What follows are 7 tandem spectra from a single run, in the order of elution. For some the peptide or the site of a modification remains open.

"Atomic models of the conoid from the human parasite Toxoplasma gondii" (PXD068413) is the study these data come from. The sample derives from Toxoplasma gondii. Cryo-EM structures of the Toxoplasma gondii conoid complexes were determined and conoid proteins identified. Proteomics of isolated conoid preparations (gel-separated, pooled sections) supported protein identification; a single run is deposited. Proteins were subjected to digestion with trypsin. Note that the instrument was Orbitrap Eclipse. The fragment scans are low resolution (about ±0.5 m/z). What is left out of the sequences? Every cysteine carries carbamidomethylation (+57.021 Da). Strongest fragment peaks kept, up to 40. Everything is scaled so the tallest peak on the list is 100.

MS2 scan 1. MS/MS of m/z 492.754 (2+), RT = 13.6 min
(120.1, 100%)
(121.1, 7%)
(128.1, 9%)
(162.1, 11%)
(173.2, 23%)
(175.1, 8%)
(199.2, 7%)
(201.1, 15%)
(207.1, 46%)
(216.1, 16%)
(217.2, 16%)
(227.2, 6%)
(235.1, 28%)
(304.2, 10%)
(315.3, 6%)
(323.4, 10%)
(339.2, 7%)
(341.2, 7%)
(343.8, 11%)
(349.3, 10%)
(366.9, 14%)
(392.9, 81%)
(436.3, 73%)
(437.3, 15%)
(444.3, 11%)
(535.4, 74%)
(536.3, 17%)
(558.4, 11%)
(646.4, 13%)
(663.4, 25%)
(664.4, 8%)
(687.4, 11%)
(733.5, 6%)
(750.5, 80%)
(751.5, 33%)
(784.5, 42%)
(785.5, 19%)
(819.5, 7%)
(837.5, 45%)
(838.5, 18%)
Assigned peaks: 444.3 -> y_4, 558.4 -> y_5 +N, 687.4 -> y_6 +E, 784.5 -> y_7 +P, 392.9 -> y_7^2, 201.1 -> b_2 +VT, 838.5 -> b_8, 173.2 -> a_2, 785.5 -> y_7 iso1
Sequence: VTPENPAEK 60%
Observed mass: 983.493 Da

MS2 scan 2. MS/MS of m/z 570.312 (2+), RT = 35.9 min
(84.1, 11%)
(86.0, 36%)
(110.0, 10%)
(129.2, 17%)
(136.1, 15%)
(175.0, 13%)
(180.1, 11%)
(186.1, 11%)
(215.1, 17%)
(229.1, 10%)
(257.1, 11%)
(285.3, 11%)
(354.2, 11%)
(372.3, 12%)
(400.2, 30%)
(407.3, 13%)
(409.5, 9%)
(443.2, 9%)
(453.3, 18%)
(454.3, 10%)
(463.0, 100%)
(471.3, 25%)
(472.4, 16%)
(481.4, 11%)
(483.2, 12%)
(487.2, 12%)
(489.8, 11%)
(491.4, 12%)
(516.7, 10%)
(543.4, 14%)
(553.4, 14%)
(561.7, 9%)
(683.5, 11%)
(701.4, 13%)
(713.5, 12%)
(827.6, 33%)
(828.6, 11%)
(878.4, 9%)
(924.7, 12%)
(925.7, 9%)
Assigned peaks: 175.0 -> y_1 +R, 472.4 -> y_4 +PSL, 543.4 -> y_5 +A, 713.5 -> y_7 +GL, 827.6 -> y_9 +GG, 924.7 -> y_10 +P, 463.0 -> y_10^2, 285.3 -> a_4, 561.7 -> parent-H2O^2, 86.0 -> L/I immonium, 828.6 -> y_9 iso1
Sequence: SGAPGGGLAPSLR 90%
Observed mass: 1138.609 Da
Order not fixed by the main ion series: S1-A3, G7-L8, P10-L12

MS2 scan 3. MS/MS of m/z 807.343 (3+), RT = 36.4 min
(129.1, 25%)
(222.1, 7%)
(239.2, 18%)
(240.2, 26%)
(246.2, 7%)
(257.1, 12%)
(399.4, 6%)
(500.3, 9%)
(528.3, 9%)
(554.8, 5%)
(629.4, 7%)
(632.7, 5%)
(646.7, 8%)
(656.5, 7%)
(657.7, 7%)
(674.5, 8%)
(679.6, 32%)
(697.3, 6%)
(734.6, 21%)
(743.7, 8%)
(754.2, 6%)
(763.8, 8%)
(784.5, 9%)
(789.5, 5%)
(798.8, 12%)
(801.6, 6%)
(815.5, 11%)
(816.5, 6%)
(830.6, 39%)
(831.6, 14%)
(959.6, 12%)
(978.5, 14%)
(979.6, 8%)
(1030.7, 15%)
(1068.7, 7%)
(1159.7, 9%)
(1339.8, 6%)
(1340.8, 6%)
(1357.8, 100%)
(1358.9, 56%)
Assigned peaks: nothing assigned
Sequence: unknown
Observed mass: 2419.007 Da

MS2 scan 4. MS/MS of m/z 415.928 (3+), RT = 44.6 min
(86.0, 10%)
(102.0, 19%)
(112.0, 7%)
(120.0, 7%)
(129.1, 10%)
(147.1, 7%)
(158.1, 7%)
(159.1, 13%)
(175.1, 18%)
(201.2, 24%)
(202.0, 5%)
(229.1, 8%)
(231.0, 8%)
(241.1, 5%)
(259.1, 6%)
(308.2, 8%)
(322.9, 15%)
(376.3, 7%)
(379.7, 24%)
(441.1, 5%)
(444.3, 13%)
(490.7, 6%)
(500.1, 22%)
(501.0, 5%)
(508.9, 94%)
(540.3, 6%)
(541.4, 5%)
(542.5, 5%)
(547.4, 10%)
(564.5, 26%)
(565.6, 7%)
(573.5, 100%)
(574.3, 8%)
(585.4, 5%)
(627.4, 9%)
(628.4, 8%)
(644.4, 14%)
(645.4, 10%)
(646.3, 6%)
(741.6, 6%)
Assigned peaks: nothing assigned
Sequence: unknown
Observed mass: 1244.762 Da

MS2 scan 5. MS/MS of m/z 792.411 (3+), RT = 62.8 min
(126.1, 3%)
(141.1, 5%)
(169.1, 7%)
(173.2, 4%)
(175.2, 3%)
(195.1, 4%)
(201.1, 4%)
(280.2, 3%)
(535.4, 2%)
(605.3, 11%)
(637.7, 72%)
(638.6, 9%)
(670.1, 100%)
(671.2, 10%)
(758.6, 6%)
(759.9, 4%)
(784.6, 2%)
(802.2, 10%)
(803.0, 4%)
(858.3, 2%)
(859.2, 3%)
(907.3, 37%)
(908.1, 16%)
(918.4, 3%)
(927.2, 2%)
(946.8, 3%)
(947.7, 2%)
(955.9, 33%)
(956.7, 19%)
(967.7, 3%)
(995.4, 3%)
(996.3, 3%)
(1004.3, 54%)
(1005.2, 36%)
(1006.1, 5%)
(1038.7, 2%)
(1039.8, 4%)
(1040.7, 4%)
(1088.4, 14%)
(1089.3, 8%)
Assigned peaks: 175.2 -> y_1 +R, 758.6 -> y_14^2, 802.2 -> y_15^2 +S, 858.3 -> y_16^2 +I, 907.3 -> y_17^2 +P, 605.3 -> y_17^3, 955.9 -> y_18^2 +P, 637.7 -> y_18^3, 1004.3 -> y_19^2 +P, 670.1 -> y_19^3, 1039.8 -> y_20^2 +A, 1088.4 -> y_21^2 +P, 201.1 -> b_2 +VT, 280.2 -> b_3-H2O, 173.2 -> a_2
Sequence: VTPAPPPISPYYYEAGGAGGVRR 90%
Observed mass: 2374.211 Da
Order not fixed by the main ion series: V1-T2, P10-R22

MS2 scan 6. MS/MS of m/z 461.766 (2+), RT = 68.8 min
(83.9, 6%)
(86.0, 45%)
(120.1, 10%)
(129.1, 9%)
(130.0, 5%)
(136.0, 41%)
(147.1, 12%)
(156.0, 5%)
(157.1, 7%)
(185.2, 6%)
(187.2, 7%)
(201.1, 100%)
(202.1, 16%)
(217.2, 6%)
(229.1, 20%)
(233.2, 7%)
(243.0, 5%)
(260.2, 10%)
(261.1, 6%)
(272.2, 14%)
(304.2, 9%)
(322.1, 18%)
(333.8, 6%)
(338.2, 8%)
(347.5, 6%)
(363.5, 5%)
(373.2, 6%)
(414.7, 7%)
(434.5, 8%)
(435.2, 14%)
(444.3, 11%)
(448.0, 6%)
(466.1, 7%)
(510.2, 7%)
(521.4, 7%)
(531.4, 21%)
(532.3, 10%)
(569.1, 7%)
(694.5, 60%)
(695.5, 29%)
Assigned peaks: nothing assigned
Sequence: unknown
Observed mass: 921.517 Da

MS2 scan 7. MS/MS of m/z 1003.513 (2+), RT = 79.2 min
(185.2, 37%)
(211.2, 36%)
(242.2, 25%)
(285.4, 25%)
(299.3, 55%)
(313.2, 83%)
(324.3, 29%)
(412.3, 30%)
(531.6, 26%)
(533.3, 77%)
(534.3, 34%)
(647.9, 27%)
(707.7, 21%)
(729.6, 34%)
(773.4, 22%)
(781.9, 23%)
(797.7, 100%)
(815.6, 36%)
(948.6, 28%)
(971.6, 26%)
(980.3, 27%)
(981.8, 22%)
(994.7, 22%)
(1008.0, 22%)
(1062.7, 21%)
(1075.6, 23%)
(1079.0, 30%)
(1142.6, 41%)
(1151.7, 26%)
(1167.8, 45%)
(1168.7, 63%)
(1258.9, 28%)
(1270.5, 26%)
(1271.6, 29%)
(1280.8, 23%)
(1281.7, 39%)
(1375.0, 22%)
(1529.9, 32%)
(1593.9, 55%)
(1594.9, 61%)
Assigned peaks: nothing assigned
Sequence: no confident match
Observed mass: 2005.011 Da